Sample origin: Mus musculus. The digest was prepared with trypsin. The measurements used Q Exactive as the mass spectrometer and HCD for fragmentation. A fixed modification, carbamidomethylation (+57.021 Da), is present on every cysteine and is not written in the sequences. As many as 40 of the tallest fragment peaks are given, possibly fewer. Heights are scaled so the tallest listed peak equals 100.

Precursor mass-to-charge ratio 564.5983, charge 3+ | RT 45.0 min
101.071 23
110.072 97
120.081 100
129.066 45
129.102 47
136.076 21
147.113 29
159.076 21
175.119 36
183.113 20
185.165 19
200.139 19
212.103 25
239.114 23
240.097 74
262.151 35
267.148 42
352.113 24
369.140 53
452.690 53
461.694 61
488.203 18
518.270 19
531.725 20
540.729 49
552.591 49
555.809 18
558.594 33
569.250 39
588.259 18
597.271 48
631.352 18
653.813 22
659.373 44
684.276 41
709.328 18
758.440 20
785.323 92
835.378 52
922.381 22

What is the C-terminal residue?
Arginine (R).

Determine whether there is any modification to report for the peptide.
No, nothing to report.

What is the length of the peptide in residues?
Its length is 14 residues.

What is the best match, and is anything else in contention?
QQELLSAHTDFCSR
P(correct): 99%
Competing matches: nothing close

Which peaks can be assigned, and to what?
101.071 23 a1
110.072 97 immonium H
120.081 100 immonium F
129.066 45 ?
129.102 47 ?
136.076 21 ?
147.113 29 ?
159.076 21 internal-SA
175.119 36 y1
183.113 20 ?
185.165 19 ?
200.139 19 ?
212.103 25 ?
239.114 23 b2-H2O
240.097 74 b2-NH3
262.151 35 y2
267.148 42 ?
352.113 24 ?
369.140 53 b3-NH3
452.690 53 y7-H2O^2
461.694 61 y7^2
488.203 18 y8-H2O^2
518.270 19 ?
531.725 20 y9-H2O^2
540.729 49 y9^2
552.591 49 ?
555.809 18 ?
558.594 33 prec-H2O^3
569.250 39 y4
588.259 18 ?
597.271 48 y10^2
631.352 18 ?
653.813 22 y11^2
659.373 44 ?
684.276 41 y5
709.328 18 y12-H2O^2
758.440 20 ?
785.323 92 y6
835.378 52 ?
922.381 22 y7

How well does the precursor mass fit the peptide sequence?
Calc. m/z 564.5984, error -0.1 ppm.

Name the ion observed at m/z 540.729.
Peak at m/z 540.729, assigned y9^2: the last 9 residues (SAHTDFCSR), charge 2+.

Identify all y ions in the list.
y1, y2, y4, y5, y6, y7, y9, y10 and y11.

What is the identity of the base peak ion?
m/z 120.081 is immonium F: the immonium ion of phenylalanine.